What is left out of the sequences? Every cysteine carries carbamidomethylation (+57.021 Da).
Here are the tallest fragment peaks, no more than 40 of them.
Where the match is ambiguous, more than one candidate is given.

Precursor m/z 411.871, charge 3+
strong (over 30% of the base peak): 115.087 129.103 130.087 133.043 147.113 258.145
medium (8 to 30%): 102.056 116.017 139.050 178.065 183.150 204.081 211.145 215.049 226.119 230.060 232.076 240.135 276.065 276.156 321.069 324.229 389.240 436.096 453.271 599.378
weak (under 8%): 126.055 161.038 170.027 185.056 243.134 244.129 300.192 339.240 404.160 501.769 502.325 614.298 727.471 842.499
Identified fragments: 147.11 is y1+, 276.16 is y2+, 389.24 is y3+, 502.33 is y4+, 599.38 is y5+, 300.19 is y5++, 727.47 is y6+, 842.50 is y7+, 501.77 is y8++, 232.08 is b2+, 129.10 is y1-H2O+, 130.09 is y1-NH3+, 258.15 is y2-H2O+, 204.08 is a2+, 324.23 is internal PLL, 339.24 is internal KPL, 404.16 is internal CDK, 436.10 is internal CCD, 453.27 is internal PLLQ(+0.98), 133.04 is imm C(cam)
Putative peptide: ACCDKPLLQ(+0.98)K [very high]
Theoretical neutral mass: 1232.5893 Da; Intensity explained: 64%; Bond coverage: 8 of 9; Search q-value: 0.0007; Protein: Albumin (ALB, P35747); Residues: 300-309; Species: Equus caballus; Neutral mass: 1232.591 Da

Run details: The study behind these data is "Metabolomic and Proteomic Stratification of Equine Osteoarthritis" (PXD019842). The sample originates from Equus caballus. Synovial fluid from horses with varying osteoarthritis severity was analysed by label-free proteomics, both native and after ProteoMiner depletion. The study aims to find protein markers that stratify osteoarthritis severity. Sample details: material: synovial fluid; extract: native (no depletion). Enzyme: trypsin. Mass spectrometer: Q Exactive.